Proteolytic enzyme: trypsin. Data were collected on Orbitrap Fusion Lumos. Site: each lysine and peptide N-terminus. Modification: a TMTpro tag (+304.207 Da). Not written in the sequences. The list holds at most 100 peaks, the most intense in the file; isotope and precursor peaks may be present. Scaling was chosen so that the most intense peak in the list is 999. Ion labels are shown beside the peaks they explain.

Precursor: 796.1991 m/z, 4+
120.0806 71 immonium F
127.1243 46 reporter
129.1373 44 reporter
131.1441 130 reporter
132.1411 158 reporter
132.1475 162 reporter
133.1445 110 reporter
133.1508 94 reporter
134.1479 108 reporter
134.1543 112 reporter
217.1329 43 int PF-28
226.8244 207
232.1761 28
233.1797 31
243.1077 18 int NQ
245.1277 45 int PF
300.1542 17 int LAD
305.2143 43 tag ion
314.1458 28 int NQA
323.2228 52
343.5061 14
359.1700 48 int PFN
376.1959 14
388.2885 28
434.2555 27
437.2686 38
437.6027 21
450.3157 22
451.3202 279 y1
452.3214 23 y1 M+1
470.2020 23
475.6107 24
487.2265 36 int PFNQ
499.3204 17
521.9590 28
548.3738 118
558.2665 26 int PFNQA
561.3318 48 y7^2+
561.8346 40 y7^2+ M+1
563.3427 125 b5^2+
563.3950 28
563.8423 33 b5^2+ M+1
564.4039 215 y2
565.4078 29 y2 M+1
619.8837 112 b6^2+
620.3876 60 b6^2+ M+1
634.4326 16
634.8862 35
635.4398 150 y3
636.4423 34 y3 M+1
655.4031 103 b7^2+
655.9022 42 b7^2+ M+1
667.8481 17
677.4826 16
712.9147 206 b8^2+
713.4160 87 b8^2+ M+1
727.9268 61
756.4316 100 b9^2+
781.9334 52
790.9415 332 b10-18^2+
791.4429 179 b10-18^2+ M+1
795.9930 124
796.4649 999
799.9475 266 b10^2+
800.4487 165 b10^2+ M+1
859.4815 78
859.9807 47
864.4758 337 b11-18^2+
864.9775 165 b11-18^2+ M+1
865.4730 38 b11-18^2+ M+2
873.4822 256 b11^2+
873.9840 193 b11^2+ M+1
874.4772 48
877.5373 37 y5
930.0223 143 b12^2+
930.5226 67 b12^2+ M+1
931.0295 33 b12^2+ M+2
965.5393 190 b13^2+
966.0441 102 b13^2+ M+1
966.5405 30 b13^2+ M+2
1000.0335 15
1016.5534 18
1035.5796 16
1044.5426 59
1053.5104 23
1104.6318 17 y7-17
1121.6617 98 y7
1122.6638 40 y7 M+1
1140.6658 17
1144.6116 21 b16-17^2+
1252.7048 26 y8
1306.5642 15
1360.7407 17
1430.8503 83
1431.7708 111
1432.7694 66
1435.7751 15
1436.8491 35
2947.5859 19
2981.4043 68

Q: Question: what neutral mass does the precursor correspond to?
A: In daltons, 3180.767, from (m/z − 1.00728) × 4.

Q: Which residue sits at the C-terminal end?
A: Lysine (K).

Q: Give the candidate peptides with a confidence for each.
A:
#1 KTSAELADSSFIAMPFNQALK, 99%

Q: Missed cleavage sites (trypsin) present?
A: Cleavage did not occur after K1; the total is 1.

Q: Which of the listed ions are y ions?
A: y1, y2, y3, y5, y7 and y8.